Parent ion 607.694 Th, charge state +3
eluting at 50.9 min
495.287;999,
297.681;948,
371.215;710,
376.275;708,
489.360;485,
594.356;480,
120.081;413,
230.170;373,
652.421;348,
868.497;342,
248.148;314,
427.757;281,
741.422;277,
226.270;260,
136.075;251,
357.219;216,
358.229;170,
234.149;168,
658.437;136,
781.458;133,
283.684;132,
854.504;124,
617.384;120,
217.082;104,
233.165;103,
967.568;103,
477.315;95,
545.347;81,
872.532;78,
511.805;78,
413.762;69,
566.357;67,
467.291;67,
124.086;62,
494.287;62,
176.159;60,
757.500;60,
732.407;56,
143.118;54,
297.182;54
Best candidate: [TMT6plex]-QHVFLVSEYLK[TMT6plex]
Estimated probability: 0.99
Mods: a TMT 6/10/11-plex tag on the N-terminus and a TMT 6/10/11-plex tag on K11
Formula: C81[13C]8H139N17[15N]2O21
Calculated monoisotopic mass: 1820.0602 Da
Cleavages seen: 10 of 10
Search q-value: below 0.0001
Neutral mass: 1820.060 Da
Ions assigned:
376.275 → y1
489.360 → y2
652.421 → y3
781.458 → y4
868.497 → y5
967.568 → y6
358.229 → b1
495.287 → b2
248.148 → b2^2
594.356 → b3
297.681 → b3^2
741.422 → b4
371.215 → b4^2
854.504 → b5
427.757 → b5^2
511.805 → b7-18^2
467.291 → a2
566.357 → a3
217.082 → SE internal
120.081 → F immonium
136.075 → Y immonium
230.170 → intact tag

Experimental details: The sample under study is from Homo sapiens. Enzyme used for proteolysis: trypsin. Spectra were acquired by HCD fragmentation; the instrument was Orbitrap Fusion.